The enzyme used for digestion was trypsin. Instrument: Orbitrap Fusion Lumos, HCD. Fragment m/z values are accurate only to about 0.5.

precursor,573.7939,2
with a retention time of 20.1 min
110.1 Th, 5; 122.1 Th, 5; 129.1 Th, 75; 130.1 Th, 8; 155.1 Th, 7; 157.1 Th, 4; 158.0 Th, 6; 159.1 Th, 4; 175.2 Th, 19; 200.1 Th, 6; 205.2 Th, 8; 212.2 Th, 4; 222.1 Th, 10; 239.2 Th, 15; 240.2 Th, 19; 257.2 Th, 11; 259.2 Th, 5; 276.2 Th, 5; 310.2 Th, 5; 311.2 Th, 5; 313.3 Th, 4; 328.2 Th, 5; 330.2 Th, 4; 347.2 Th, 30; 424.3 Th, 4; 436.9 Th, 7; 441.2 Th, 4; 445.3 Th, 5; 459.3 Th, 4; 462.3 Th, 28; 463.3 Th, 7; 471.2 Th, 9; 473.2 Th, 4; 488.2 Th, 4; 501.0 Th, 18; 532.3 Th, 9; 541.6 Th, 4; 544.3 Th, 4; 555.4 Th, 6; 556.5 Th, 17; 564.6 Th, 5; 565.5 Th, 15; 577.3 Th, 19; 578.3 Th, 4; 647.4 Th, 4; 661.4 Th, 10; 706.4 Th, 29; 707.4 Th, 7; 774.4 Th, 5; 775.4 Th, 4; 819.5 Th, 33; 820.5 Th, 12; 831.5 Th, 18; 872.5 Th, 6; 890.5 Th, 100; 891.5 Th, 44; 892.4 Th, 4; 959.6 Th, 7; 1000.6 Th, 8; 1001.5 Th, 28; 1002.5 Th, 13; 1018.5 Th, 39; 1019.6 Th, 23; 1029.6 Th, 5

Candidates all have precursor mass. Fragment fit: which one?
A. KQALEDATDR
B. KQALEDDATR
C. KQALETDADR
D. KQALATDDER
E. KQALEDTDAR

B. Matched b and y ions by option: 11 for A, 13 for B, 10 for C, 9 for D and 11 for E.

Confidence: 99%
Annotation: y8 at 890.5, y8+i at 891.5, y9 at 1018.5, y7 at 819.5, y3 at 347.2, y6 at 706.4, y4 at 462.3, y9-NH3 at 1001.5, y9+i at 1019.6, b2-NH3 at 240.2, y1 at 175.2, y5 at 577.3, y9-H2O^2 at 501.0, b2-H2O at 239.2, y9-NH3+i at 1002.5, y7+i at 820.5, b2 at 257.2, y9-H2O at 1000.6, y6+i at 707.4, y4+i at 463.3, y8-H2O at 872.5, y1-NH3 at 158.0, y2-NH3 at 259.2, y4-NH3 at 445.3, b3-NH3 at 311.2, y2 at 276.2, b3 at 328.2, b3-H2O at 310.2, y1-H2O at 157.1, y5+i at 578.3, b4 at 441.2, y3-NH3 at 330.2, b4-NH3 at 424.3